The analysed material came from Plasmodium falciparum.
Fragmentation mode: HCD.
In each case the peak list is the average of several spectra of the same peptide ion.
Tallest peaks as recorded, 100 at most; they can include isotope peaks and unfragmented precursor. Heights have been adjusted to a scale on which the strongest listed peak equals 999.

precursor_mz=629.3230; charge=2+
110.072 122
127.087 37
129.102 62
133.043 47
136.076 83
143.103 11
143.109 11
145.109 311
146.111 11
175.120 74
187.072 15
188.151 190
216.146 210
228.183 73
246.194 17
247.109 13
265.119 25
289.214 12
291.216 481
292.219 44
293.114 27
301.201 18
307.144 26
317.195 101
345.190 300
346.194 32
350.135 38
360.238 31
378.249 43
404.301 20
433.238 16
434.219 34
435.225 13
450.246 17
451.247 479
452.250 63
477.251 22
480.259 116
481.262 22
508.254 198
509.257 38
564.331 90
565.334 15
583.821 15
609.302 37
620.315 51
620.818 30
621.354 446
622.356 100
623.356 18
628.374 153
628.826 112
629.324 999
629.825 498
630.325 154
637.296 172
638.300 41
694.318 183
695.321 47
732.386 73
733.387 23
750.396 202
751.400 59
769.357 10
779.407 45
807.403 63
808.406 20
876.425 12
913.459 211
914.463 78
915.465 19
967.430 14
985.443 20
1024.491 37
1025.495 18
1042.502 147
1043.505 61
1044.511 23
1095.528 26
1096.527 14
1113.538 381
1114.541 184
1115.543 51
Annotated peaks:
291.216: y1 +K[+144.1021]
451.247: y2 +C[+57.0215]
564.331: y3 +L
621.354: y4 +G
750.396: y5 +E
913.459: y6 +Y
1042.502: y7 +E
216.146: b1 +[+144.1021]-A
345.190: b2 +E
508.254: b3 +Y
637.296: b4 +E
694.318: b5 +G
807.403: b6 +L
967.430: b7 +C[+57.0215]
433.238: y2-18
434.219: y2-17
732.386: y5-18
1024.491: y7-18
188.151: a1
317.195: a2
480.259: a3
609.302: a4
779.407: a6
620.315: precursor-18^2
629.324: precursor^2
187.072: internal EG
265.119: internal EY-28
293.114: internal EY
350.135: internal YEG
133.043: imm C(cam)
136.076: imm Y
145.109: tag ion
146.111: tag ion isotope
292.219: y1 isotope
346.194: b2 isotope
435.225: y2-17 isotope
452.250: y2 isotope
481.262: a3 isotope
509.257: b3 isotope
565.334: y3 isotope
620.818: precursor-18^2 isotope
622.356: y4 isotope
623.356: y4 2nd isotope
629.825: precursor^2 isotope
630.325: precursor^2 2nd isotope
638.300: b4 isotope
695.321: b5 isotope
733.387: y5-18 isotope
751.400: y5 isotope
808.406: b6 isotope
914.463: y6 isotope
915.465: y6 2nd isotope
1025.495: y7-18 isotope
1043.505: y7 isotope
1044.511: y7 2nd isotope
Leading candidate: [+144.1021]-AEYEGLC[+57.0215]K[+144.1021] [high, 99%]
Modified residues: an iTRAQ 4-plex tag on the N-terminus, carbamidomethylation on C7 and an iTRAQ 4-plex tag on K8 | Molecular formula: C49[13C]6H88N12[15N]2O17S | Calculated monoisotopic mass: 1256.6315 Da | Backbone bonds with an ion: 7 of 7 | Order not fixed by the main ion series: none